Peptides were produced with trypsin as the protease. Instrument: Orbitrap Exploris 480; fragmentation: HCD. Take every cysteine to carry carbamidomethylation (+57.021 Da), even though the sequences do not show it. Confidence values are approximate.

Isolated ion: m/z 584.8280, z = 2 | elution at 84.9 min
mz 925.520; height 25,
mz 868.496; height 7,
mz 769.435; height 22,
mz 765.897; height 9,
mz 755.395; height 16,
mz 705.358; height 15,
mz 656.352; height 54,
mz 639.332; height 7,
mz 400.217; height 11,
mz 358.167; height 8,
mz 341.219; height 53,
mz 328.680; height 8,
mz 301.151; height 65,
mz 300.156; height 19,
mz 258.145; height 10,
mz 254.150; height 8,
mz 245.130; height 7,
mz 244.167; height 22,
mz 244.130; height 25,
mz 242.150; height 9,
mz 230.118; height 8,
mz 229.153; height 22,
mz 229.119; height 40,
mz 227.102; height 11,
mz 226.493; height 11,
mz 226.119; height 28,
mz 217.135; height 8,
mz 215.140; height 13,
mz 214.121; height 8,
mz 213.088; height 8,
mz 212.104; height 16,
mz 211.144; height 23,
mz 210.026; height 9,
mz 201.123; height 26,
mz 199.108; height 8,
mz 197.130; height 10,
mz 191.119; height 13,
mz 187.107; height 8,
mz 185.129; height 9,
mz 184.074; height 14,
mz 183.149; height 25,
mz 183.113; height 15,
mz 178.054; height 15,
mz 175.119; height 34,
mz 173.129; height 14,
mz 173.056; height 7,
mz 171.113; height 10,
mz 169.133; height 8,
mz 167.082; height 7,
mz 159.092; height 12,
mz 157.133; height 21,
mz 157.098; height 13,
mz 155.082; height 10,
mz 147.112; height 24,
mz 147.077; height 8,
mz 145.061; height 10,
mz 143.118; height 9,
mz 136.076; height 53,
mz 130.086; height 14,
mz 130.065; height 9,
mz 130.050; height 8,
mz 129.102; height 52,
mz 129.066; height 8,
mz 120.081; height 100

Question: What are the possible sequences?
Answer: [Carbamyl]-TVGVLPPTWR
Conf.: probable
Competing matches: none close

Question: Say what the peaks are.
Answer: b1 at 145.061, immonium W at 159.092, y1 at 175.119, b2-H2O at 226.119, b2 at 244.130, b3 at 301.151, y5^2 at 328.680, b4 at 400.217, y5-NH3 at 639.332, y5 at 656.352, y6 at 769.435, y7 at 868.496, y8 at 925.520

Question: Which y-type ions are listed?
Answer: y1, y5, y6, y7 and y8.